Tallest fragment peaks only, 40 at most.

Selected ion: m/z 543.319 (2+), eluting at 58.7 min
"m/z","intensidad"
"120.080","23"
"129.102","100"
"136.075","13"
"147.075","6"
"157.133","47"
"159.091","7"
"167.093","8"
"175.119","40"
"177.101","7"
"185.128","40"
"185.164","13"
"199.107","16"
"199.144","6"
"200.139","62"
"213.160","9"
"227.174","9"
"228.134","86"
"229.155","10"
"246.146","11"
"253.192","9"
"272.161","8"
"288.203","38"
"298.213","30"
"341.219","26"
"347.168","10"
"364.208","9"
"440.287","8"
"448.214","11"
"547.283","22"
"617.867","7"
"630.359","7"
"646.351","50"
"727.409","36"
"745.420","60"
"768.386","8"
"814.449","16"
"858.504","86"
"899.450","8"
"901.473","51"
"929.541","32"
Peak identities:
a1: 129.102
y8: 858.504
b2: 228.134
a2: 200.139
y7: 745.420
y6: 646.351
int AL-CO: 157.133
int AL: 185.128
y1: 175.119
y7-H2O: 727.409
y9: 929.541
int VVV: 298.213
b3: 341.219
y5: 547.283
int LV-CO: 185.164
y4: 448.214
y3: 347.168
int LV: 213.160
y7-H2O(2+): 364.208
b4: 440.287
int VV: 199.144
Best hit: (cam)-VALVVVTGDR (highly likely)
Elemental formula: C47H84N14O15
Calculated mass: 1084.6241 Da
Share of listed intensity explained: 75%
Backbone bonds with an ion: 8 of 9
Measured neutral mass: 1084.623 Da
Order not shown by the fragments: G8-D9

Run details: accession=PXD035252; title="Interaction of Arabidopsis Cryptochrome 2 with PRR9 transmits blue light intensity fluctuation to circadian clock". The sample under study is from Arabidopsis thaliana. Protease used: trypsin. Setup: Orbitrap Fusion Lumos, HCD.